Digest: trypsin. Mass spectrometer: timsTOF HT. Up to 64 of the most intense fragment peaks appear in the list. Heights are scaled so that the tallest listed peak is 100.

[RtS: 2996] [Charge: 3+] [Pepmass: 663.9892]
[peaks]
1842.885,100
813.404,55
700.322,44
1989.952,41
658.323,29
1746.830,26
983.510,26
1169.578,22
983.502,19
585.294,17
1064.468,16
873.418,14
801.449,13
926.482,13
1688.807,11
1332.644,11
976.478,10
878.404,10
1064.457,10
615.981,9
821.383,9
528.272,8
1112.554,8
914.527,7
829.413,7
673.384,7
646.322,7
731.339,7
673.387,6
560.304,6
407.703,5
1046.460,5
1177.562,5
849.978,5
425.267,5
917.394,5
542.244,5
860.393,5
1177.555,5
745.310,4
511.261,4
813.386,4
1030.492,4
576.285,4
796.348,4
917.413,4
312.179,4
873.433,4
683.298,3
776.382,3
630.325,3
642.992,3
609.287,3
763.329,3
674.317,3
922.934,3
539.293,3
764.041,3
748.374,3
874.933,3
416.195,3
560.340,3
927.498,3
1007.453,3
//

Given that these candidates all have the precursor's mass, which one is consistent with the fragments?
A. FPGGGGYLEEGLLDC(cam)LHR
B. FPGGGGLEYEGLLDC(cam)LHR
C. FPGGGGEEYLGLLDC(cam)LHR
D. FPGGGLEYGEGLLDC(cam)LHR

D, namely FPGGGLEYGEGLLDC(cam)LHR. b and y ions with a match: 16 for A, 16 for B, 15 for C and 21 for D.

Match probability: 0.99
Matched peaks: y2 at 312.18; b5 at 416.20; y3 at 425.27; b6-H2O at 511.26; y10-H2O^2 at 576.29; y4 at 585.29; a7 at 630.33; b7 at 658.32; y5-NH3 at 683.30; y5 at 700.32; y12^2 at 731.34; y6 at 813.40; b8 at 821.38; b9-H2O at 860.39; y16^2 at 873.42; b9 at 878.40; y7 at 926.48; y8 at 983.51; b10 at 1007.45; b11-H2O at 1046.46; b11 at 1064.47; y9 at 1112.55; y10 at 1169.58; b12 at 1177.56; y11 at 1332.64; y15 at 1688.81; y17 at 1842.89; precursor at 1989.95